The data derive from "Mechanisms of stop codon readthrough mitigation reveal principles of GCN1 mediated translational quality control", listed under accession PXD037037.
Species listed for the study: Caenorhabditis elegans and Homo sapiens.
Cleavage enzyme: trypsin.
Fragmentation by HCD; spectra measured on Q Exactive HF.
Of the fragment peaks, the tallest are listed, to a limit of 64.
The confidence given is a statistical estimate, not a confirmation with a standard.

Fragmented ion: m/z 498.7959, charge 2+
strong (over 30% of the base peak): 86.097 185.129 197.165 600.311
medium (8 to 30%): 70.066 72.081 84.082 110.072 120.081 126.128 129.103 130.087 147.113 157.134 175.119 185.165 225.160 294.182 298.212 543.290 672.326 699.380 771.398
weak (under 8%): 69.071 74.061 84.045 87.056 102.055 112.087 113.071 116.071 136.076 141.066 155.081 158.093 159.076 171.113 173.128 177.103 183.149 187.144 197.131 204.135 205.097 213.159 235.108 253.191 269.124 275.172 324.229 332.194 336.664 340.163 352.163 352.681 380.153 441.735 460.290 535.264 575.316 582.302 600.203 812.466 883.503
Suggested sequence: IALVGPNGAGK
Chance of being right: 0.99
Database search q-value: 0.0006
Order not shown by the fragments: P6-N7
Assigned peaks:
  70.066 immonium P
  72.081 immonium V
  84.082 immonium K-NH3
  86.097 immonium L/I
  87.056 immonium N
  129.103 y1-H2O
  130.087 y1-NH3
  147.113 y1
  155.081 internal GP
  157.134 a2
  185.129 b2
  185.165 internal LV-CO
  204.135 y2
  213.159 internal LV
  269.124 internal GPN
  275.172 y3
  298.212 b3
  332.194 y4
  340.163 internal PNGA
  543.290 y6
  600.311 y7
  699.380 y8
  812.466 y9
  883.503 y10